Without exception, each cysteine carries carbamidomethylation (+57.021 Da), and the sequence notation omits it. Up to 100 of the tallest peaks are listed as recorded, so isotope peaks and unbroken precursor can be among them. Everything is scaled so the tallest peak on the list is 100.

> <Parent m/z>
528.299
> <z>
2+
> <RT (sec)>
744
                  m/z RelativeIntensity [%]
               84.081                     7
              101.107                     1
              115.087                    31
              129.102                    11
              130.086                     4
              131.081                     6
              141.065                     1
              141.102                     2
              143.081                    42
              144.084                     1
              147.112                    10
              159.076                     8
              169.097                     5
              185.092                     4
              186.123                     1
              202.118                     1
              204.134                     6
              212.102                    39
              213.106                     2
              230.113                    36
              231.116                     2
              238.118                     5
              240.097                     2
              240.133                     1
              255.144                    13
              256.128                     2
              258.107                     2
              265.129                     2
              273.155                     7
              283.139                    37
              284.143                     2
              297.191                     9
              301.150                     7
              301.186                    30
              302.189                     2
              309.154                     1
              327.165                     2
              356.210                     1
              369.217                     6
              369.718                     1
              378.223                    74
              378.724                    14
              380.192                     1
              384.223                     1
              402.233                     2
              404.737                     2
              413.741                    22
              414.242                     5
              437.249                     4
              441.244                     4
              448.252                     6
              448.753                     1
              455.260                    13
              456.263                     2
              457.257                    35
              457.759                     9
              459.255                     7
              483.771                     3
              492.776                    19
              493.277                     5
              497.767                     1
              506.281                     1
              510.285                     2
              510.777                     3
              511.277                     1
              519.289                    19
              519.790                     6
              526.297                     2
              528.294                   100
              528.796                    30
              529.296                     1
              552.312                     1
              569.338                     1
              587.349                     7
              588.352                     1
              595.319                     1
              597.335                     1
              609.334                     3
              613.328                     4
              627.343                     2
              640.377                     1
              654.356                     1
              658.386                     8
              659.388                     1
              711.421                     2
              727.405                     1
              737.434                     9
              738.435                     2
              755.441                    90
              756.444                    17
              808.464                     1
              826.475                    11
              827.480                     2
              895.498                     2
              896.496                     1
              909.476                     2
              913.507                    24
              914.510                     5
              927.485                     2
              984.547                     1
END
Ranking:
1. AASAPAKGTPGK	99%
Molecular formula: C45H78N14O15
Monoisotopic mass: 1054.5771 Da
Intensity explained: 94%
Protein's organism: Homo sapiens
Observed mass: 1054.583 Da
Annotation: 147.112 y1, 204.134 y2, 301.186 y3, 402.233 y4, 459.255 y5, 587.349 y6, 658.386 y7, 755.441 y8, 378.223 y8(2+), 826.475 y9, 413.741 y9(2+), 913.507 y10, 457.257 y10(2+), 984.547 y11, 492.776 y11(2+), 143.081 b2, 230.113 b3, 301.150 b4, 597.335 b7, 654.356 b8, 909.476 b11, 129.102 y1-H2O, 130.086 y1-NH3, 186.123 y2-H2O, 384.223 y4-H2O, 441.244 y5-H2O, 569.338 y6-H2O, 640.377 y7-H2O, 737.434 y8-H2O, 369.217 y8-H2O(2+), 808.464 y9-H2O, 404.737 y9-H2O(2+), 895.498 y10-H2O, 448.252 y10-H2O(2+), 483.771 y11-H2O(2+), 212.102 b3-H2O, 283.139 b4-H2O, 380.192 b5-H2O, 115.087 a2, 202.118 a3, 273.155 a4, 519.289 p-H2O(2+), 528.294 p(2+), 131.081 internal AS-CO, 141.065 internal AS-H2O, 141.102 internal AP-CO, 159.076 internal AS, 169.097 internal AP, 238.118 internal SAP-H2O, 240.133 internal APA, 256.128 internal SAP, 297.191 internal PAK, 327.165 internal ASAP, 455.260 internal PAKGT, 552.312 internal PAKGTP, 84.081 imm K-NH3, 101.107 imm K, 144.084 b2 13C, 213.106 b3-H2O 13C, 231.116 b3 13C, 284.143 b4-H2O 13C, 302.189 y3 13C, 369.718 y8-H2O(2+) 13C, 378.724 y8(2+) 13C, 414.242 y9(2+) 13C, 448.753 y10-H2O(2+) 13C, 456.263 internal PAKGT 13C, 457.759 y10(2+) 13C, 493.277 y11(2+) 13C, 519.790 p-H2O(2+) 13C, 528.796 p(2+) 13C, 529.296 p(2+) 13C2, 588.352 y6 13C, 659.388 y7 13C, 738.435 y8-H2O 13C, 756.444 y8 13C, 827.480 y9 13C, 896.496 y10-H2O 13C, 914.510 y10 13C

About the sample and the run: The biological source of the sample is Homo sapiens. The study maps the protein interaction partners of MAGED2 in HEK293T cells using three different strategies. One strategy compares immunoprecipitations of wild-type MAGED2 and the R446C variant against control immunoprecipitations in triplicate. Sample conditions: strain: HEK293T; material: cells. enzyme=trypsin. Fragmented by HCD.